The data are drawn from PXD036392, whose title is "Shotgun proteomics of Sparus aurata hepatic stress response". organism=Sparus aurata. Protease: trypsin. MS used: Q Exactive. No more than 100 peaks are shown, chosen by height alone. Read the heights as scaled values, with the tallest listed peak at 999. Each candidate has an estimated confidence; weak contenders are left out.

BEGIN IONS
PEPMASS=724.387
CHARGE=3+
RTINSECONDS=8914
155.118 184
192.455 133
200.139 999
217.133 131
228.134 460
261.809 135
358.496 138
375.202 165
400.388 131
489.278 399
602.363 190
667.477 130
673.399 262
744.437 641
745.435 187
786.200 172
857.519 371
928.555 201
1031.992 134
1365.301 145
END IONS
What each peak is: a(2) at 200.14 | y(8) at 744.44 | b(2) at 228.13 | y(5) at 489.28 | y(9) at 857.52 | y(7) at 673.40 | y(10) at 928.56 | y(6) at 602.36 | y(8)+i at 745.44 | b(3) at 375.20
Suggested sequence: NIFYSPFSVSTALAALSVGAR (90%)
Matched intensity: 73%
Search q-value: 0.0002